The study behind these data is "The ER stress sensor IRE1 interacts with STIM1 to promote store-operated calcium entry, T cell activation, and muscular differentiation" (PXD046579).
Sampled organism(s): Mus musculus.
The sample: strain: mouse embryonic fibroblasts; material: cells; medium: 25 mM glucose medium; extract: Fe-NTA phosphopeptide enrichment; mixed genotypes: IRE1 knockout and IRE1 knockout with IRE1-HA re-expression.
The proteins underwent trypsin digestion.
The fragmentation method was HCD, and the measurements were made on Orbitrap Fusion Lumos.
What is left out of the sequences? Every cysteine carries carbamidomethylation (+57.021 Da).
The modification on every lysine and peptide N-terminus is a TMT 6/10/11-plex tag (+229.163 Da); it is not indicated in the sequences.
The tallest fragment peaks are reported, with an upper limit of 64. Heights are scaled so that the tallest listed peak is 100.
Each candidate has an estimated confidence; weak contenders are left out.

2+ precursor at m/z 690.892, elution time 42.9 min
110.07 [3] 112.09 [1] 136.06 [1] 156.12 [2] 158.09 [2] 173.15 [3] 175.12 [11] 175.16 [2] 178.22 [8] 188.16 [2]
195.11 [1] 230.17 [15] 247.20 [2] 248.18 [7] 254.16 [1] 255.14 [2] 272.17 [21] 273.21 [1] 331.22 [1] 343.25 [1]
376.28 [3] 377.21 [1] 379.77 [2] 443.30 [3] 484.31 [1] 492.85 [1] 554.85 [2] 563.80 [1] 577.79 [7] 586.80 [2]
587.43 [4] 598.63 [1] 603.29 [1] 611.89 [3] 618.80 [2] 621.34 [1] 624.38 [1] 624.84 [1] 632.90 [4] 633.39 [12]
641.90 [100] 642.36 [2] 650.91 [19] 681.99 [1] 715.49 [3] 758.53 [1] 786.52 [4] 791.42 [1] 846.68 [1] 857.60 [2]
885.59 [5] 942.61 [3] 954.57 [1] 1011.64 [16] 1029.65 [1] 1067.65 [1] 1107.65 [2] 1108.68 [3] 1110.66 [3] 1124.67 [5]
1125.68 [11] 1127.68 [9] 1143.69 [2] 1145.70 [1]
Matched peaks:
m/z 175.12: y1
m/z 272.17: y2
m/z 587.43: b1
m/z 715.49: b2
m/z 786.52: b3
m/z 885.59: b4
m/z 443.30: b4++
m/z 942.61: b5
m/z 158.09: y1-NH3
m/z 254.16: y2-H2O
m/z 255.14: y2-NH3
m/z 1011.64: b6-H3PO4
m/z 1108.68: b7-H3PO4
m/z 554.85: b7-H3PO4++
m/z 758.53: a3
m/z 857.60: a4
m/z 641.90: prec-H3PO4++
m/z 112.09: immonium R-NH3
m/z 230.17: cleaved tag
Match: KQAVGS[Phospho]PR (99%)
PTMs: phosphorylation on S6; Monoisotopic mass: 1379.7692 Da; Matched intensity: 59%; Source protein: E3 ubiquitin-protein ligase SHPRH (Shprh, Q7TPQ3); Protein positions: 519-526; Observed mass: 1379.769 Da; Order not fixed by the main ion series: none